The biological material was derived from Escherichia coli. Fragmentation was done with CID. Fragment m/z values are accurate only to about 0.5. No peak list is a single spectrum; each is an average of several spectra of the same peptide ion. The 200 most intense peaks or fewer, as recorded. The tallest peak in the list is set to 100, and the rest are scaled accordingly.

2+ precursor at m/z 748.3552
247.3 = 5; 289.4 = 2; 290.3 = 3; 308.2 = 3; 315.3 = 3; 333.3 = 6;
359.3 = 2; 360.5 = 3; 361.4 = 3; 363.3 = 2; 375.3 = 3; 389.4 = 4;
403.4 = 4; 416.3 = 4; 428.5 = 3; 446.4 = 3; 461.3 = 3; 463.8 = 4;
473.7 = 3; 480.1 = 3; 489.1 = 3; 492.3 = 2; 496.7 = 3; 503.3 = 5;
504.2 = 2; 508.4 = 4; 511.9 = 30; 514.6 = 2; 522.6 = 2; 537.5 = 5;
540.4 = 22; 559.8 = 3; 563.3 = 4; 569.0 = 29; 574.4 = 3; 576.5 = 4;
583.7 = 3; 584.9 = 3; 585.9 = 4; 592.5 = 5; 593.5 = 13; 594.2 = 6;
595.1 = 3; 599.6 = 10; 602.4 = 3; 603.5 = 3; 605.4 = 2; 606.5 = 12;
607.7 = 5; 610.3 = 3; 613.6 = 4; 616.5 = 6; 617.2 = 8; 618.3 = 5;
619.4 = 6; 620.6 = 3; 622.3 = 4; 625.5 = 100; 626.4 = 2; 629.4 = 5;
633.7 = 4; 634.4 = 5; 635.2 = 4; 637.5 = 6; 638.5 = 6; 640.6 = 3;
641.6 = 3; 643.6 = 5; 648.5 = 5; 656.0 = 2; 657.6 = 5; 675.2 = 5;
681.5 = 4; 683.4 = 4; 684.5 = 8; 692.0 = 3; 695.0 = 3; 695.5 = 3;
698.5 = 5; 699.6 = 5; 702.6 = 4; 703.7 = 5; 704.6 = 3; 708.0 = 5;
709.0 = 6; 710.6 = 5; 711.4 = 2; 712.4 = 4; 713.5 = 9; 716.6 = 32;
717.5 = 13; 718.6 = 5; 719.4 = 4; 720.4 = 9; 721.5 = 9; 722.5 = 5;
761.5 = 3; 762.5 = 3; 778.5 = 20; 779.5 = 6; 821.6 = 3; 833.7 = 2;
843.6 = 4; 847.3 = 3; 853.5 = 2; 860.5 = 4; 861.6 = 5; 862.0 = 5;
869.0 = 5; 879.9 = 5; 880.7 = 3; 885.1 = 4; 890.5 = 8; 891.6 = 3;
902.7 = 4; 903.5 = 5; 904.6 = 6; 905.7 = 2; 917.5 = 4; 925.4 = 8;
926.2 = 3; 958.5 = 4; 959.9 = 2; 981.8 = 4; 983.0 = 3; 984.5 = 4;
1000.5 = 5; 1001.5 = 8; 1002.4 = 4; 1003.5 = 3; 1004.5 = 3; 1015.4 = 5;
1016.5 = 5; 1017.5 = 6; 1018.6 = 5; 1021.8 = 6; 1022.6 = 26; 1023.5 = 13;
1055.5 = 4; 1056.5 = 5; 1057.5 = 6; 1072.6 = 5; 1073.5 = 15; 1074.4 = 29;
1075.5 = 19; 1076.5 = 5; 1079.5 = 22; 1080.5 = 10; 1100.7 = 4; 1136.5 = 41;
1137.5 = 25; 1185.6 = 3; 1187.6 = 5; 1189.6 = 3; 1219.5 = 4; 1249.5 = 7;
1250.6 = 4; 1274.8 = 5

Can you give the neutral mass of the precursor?
Taking the proton mass 1.00728 off the m/z and then multiplying by 2 gives 1494.696 Da.

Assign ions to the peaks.
333.3 y3 +TGR; 606.5 y6 +CGL; 721.5 y7 +D; 778.5 y8 +G; 925.4 y9 +M[Oxidation]; 1022.6 y10 +P; 511.9 y10^2; 1079.5 y11 +G; 540.4 y11^2; 1136.5 y12 +G; 569.0 y12^2; 625.5 y13^2 +I; 247.3 b2 +FV; 890.5 b9; 389.4 a4; 722.5 y7 iso1; 779.5 y8 iso1; 891.6 b9 iso1; 1023.5 y10 iso1; 1080.5 y11 iso1; 1137.5 y12 iso1

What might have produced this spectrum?
FVIGGPM[Oxidation]GDCGLTGR
Assignment confidence: almost certain